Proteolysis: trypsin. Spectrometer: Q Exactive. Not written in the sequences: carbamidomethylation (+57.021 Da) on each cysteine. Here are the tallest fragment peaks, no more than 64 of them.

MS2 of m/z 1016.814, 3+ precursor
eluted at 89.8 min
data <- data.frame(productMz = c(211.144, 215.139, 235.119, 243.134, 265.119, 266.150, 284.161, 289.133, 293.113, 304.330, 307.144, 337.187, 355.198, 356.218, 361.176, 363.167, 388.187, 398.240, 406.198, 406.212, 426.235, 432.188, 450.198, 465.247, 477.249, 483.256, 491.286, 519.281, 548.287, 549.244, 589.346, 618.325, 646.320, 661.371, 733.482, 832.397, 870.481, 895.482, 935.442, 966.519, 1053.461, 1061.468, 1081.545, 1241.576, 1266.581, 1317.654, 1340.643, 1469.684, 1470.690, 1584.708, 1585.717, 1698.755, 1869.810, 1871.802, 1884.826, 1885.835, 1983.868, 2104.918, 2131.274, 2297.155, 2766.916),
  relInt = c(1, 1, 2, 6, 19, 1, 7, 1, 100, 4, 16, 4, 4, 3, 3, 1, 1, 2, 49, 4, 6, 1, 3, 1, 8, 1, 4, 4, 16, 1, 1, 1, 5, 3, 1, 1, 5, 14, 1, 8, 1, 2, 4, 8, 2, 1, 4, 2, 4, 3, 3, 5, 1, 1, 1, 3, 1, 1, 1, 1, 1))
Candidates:
1) YELLPVSAAGYWNDEVCDAPHIAAVCK, near certain
Molecular formula: C136H202N34O42S2
Share of listed intensity explained: 86%
Backbone bonds with an ion: 18 of 26
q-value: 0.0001
Residues the ladder does not order: Y1-E2, P5-A9, G10-Y11, P20-H21, C26-K27
Marked peaks: [(211.144, "int LP"), (215.139, "int EL-CO"), (235.119, "int PH"), (243.134, "int EL"), (265.119, "a2"), (266.150, "int PVS-H2O"), (284.161, "int PVS"), (289.133, "y2-H2O"), (293.113, "b2"), (307.144, "y2"), (355.198, "int PVSA"), (356.218, "int ELL"), (363.167, "int AAGY"), (388.187, "b3-H2O"), (406.198, "b3"), (406.212, "y3"), (426.235, "int PVSAA"), (477.249, "y4"), (483.256, "int PVSAAG"), (491.286, "a4"), (519.281, "b4"), (548.287, "y5"), (589.346, "int PHIAAV"), (661.371, "y6"), (895.482, "y8"), (966.519, "y9"), (1081.545, "y10"), (1241.576, "y11"), (1340.643, "y12"), (1469.684, "y13"), (1584.708, "y14"), (1585.717, "y14 M+1"), (1698.755, "y15"), (1884.826, "y16"), (1885.835, "y16 M+1"), (2104.918, "y18")]